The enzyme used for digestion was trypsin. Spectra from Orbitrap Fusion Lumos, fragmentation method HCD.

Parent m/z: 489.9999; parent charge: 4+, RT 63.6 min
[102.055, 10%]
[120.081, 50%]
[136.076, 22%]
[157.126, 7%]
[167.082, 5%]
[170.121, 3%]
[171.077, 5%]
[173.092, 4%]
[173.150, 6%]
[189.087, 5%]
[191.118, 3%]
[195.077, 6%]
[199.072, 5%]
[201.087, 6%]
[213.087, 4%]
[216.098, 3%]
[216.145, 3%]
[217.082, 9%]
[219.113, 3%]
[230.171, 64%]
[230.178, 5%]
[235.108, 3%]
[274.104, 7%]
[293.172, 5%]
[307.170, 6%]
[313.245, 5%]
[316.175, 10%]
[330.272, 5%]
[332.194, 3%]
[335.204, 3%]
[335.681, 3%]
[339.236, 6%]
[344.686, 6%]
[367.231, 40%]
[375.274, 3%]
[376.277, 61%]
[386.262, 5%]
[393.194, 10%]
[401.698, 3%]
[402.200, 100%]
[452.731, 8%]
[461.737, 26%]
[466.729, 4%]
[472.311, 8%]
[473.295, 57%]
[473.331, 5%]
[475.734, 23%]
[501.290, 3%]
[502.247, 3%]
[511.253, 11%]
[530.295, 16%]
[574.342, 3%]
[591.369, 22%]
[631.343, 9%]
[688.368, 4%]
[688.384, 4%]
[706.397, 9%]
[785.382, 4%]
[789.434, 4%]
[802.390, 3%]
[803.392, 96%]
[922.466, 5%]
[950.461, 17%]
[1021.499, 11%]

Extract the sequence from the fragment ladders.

The neutral mass of the precursor (m/z 489.9999, 4+) is 1955.970 Da.

y fragments, read from the C-terminus, starting with one water and one proton (19.018):
y1 376.277: +357.259 = K(+229.16)
y3 591.369: +215.092 = maybe N + T, or Q + S; order not shown
y4 706.397: +115.028 = D
From the final y ion to the whole peptide (MH+): 1250.58 = an unread stretch

We read the b series from the N-terminus, starting from a proton (1.007):
b1 367.231: +366.224 = H with the terminal +229.16
b2 530.295: +163.064 = Y
b3 631.343: +101.048 = T
b4 688.368: +57.025 = G
b5 803.392: +115.024 = D
b6 950.461: +147.069 = F
b7 1021.499: +71.038 = A

Joining the ladders at b 1021.499 and y 706.397: 230.09 = maybe E + T, or M + V; order not shown

These singly charged ions give only part of the sequence: (tmt)-HYTGDFA{230.09}D{215.092}K(tmt).

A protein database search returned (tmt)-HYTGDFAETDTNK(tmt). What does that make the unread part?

ET accounts for the 230.09 gap (calc. 230.090).
TN accounts for the 215.092 gap (calc. 215.091).
The peptide's calculated mass is 1955.963 Da.

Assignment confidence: high
Peak labels: b5²⁺ (402.20), b5 (803.39), intact tag (230.17), y1 (376.28), y2-NH3 (473.30), imm. F (120.08), b1 (367.23), b6²⁺ (475.73), y3 (591.37), imm. Y (136.08), b6 (950.46), b2 (530.30), b7²⁺ (511.25), b7 (1021.50), b5-H2O²⁺ (393.19), b3²⁺ (316.18), imm. E (102.06), y4 (706.40), internal TD (217.08), b3 (631.34), y2-H2O (472.31), internal TGD (274.10), internal AE (201.09), b3-H2O²⁺ (307.17), b4²⁺ (344.69), a1 (339.24), a6 (922.47), internal TD-CO (189.09), internal TD-H2O (199.07), y4-H2O (688.38), b6-H2O²⁺ (466.73), y5-H2O (789.43), b5-H2O (785.38), b4 (688.37), internal AE-CO (173.09), internal FA-CO (191.12), b4-H2O²⁺ (335.68), internal FA (219.11), y3-NH3 (574.34), internal TN (216.10), b7-H2O²⁺ (502.25)